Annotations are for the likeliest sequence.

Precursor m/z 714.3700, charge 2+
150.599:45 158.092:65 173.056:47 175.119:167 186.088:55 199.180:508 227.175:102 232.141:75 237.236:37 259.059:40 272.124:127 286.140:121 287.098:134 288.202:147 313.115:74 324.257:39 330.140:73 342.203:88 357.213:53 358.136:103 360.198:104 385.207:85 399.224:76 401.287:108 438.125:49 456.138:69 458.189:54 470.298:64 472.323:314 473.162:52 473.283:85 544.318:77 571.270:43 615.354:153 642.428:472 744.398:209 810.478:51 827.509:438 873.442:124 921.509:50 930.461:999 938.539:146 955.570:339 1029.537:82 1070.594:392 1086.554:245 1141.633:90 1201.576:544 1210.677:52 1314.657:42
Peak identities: 175.119 = y1 +R, 232.141 = y2 +G, 360.198 = y3 +Q, 473.283 = y4 +I, 544.318 = y5 +A, 615.354 = y6 +A, 744.398 = y7 +E, 873.442 = y8 +E, 930.461 = y9 +G, 1029.537 = y10 +V, 1086.554 = y11 +G, 1201.576 = y12 +D, 1314.657 = y13 +I, 227.175 = b2 +II, 342.203 = b3 +D, 399.224 = b4 +G, 158.092 = y1-NH3, 199.180 = a2, 173.056 = DG internal, 186.088 = QG internal, 272.124 = DGV internal, 286.140 = IDG internal, 385.207 = IDGV internal
Proposed peptide: IIDGVGEEAAIQGR
Reliability: probable, 90%
Runners-up: n/a
Error: -11.3 ppm
Share of listed intensity explained: 54%
Bond coverage: 13 of 13
Neutral mass: 1426.725 Da
Order not fixed by the main ion series: none

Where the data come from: Proteins were cut into peptides with trypsin. MS instrument: Orbitrap Fusion Lumos | fragmentation: HCD.